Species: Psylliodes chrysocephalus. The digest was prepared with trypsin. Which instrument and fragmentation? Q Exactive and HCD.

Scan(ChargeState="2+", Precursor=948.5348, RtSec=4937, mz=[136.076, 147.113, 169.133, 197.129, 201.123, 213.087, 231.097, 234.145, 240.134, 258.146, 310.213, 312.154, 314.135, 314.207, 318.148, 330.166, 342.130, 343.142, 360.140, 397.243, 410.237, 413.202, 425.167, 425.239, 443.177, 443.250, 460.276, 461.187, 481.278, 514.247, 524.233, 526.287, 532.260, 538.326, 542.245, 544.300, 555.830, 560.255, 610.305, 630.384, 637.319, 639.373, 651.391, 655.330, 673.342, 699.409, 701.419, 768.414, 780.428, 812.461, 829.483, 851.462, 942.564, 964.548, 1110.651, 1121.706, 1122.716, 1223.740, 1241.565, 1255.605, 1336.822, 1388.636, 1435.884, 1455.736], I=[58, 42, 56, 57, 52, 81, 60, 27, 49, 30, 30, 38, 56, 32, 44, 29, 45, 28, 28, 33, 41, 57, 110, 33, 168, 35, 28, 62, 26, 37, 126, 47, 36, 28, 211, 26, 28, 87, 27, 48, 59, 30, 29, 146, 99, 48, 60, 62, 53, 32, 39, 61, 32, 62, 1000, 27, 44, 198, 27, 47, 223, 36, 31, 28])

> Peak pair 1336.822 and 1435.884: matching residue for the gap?
The peaks are 99.062 apart, matching valine (V) with residue mass 99.068.

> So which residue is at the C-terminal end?
K = lysine.

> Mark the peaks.
mz,ion
147.113,y_1
460.276,y_4
630.384,y_6
701.419,y_7
829.483,y_8
942.564,y_9
1110.651,y_11
555.830,y_11++
1223.740,y_12
1336.822,y_13
1435.884,y_14
231.097,b_2
360.140,b_3
461.187,b_4
560.255,b_5
673.342,b_6
314.207,y_3-NH3
443.250,y_4-NH3
812.461,y_8-NH3
213.087,b_2-H2O
342.130,b_3-H2O
443.177,b_4-H2O
542.245,b_5-H2O
655.330,b_6-H2O
768.414,b_7-H2O
532.260,a_5
201.123,internal-TV
312.154,internal-ETV-H2O
330.166,internal-ETV
410.237,internal-PAIQ
481.278,internal-PAIQA

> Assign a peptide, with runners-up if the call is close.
{"ETETVLLPAIQAGLEALK": "99%"}